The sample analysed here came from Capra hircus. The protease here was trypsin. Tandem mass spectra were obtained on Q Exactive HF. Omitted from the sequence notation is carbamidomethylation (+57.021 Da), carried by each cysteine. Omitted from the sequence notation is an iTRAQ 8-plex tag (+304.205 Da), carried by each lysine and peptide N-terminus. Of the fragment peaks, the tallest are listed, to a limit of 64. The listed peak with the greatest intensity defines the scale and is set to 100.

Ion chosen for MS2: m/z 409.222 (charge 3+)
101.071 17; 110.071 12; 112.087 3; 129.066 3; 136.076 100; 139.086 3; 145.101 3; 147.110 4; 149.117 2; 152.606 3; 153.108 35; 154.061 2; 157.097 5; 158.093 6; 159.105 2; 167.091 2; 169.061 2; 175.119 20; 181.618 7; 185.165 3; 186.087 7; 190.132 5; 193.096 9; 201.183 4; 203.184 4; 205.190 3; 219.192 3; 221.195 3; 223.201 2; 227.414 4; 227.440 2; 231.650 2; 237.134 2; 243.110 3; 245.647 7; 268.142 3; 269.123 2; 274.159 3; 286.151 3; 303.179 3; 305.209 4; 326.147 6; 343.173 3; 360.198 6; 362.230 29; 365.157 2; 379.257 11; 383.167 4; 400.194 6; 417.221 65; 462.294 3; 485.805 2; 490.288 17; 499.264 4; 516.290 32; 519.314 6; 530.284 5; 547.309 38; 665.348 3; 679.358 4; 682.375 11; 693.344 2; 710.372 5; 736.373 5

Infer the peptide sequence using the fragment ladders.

The precursor at m/z 409.222 with charge 3+ has a neutral mass of 1224.644 Da.

Here is the y series, read from the C-terminus and starting from water plus a proton (19.018):
y1 175.119: +156.101 = R
y2 303.179: +128.060 = Q
y3 360.198: +57.019 = G
y4 417.221: +57.023 = G
y5 516.290: +99.069 = V
y6 679.358: +163.068 = Y
y7 736.373: +57.015 = G
From the last y ion up to MH+: 489.28 = possibly A + N, or G + Q, after taking off the terminal +304.21

The b ladder begins at 1.007 (a proton) and is read from the N-terminus:
b1 362.230: +361.223 = G with the terminal +304.21
b2 490.288: +128.058 = Q
b3 547.309: +57.021 = G
b4 710.372: +163.063 = Y

The matched peptide reads GQGYVGGQR and has a calculated mass of 1224.652 Da.

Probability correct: 0.99
Ions assigned:
imm. Y	136.08
y4	417.22
b3	547.31
y5	516.29
b1	362.23
y1	175.12
b2	490.29
imm. Q	101.07
int(QG)	186.09
y4-NH3	400.19
y1-NH3	158.09
y3	360.20
a3	519.31
y7	736.37
int(VG)	157.10
b3-NH3	530.28
b4	710.37
y5-NH3	499.26
y6	679.36
a2	462.29
int(GGQ)	243.11
imm. R-NH3	112.09
y2	303.18
y3-NH3	343.17
y2-NH3	286.15
b4-NH3	693.34